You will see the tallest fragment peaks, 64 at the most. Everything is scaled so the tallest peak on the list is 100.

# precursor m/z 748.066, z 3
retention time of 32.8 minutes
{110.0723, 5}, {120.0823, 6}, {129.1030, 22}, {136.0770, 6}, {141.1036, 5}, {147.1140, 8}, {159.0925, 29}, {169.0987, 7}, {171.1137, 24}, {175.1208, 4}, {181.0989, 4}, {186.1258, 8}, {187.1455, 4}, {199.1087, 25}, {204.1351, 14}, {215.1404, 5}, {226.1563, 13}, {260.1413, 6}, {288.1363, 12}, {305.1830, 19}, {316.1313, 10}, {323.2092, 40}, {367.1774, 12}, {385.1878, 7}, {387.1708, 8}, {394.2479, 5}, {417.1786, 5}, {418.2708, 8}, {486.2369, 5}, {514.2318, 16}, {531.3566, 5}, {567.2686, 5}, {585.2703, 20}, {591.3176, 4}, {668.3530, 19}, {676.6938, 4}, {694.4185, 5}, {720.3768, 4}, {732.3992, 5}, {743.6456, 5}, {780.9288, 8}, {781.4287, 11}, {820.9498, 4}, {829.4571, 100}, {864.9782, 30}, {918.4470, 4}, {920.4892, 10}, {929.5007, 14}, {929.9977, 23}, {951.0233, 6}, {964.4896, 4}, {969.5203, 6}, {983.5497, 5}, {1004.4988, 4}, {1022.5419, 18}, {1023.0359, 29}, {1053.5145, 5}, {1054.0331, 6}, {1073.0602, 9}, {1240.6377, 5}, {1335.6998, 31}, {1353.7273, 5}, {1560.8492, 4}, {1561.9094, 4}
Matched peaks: imm F 120.0823 | y(1)-H2O 129.1030 | imm Y 136.0770 | internal AP-CO 141.1036 | y(1) 147.1140 | imm W 159.0925 | internal AP 169.0987 | a(2) 171.1137 | b(2)-H2O 181.0989 | y(2)-H2O 186.1258 | internal LT-CO 187.1455 | b(2) 199.1087 | y(2) 204.1351 | internal LT 215.1404 | internal PK 226.1563 | internal TW-CO 260.1413 | internal TW 288.1363 | y(3) 305.1830 | internal WE 316.1313 | internal PPK 323.2092 | b(3)-H2O 367.1774 | b(3) 385.1878 | internal WEA 387.1708 | internal APPK 394.2479 | internal TWE 417.1786 | y(4) 418.2708 | a(4) 486.2369 | b(4) 514.2318 | y(5) 531.3566 | b(5) 585.2703 | y(10)++ 591.3176 | y(12)++ 668.3530 | y(6) 694.4185 | y(13)++ 732.3992 | y(14)++ 780.9288 | y(14)++ M+1 781.4287 | y(15)-NH3++ 820.9498 | y(15)++ 829.4571 | y(16)++ 864.9782 | y(17)-H2O++ 920.4892 | y(17)++ 929.5007 | y(17)++ M+1 929.9977 | y(18)++ 1022.5419 | y(18)++ M+1 1023.0359 | y(19)++ 1073.0602 | y(12) 1335.6998 | y(14) 1560.8492
Possible sequences:
#1 PTWEAPPKPGPDQFYLLTGK (very high, 99%)
Mods: none
Formula: C107H156N24O29
Monoisotopic mass: 2241.1470 Da
Bond coverage: 15 of 19
Protein: Molybdopterin oxidoreductase Fe4S4 domain protein (DEACI_1011, A0A8S0W260)
Position in protein: 600-619
Protein's organism: Acididesulfobacillus acetoxydans

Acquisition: The sample was sourced from Acididesulfobacillus acetoxydans. Recorded for this sample: strain: DSM 29876; material: cells; medium: anoxic basal medium with glycerol and yeast extract; time: mid-exponential phase; treatment: nitrate as electron acceptor (20 mM nitrate). Protease for the digest: trypsin. The mass spectrometer used was Orbitrap Exploris 480, with HCD as the fragmentation method.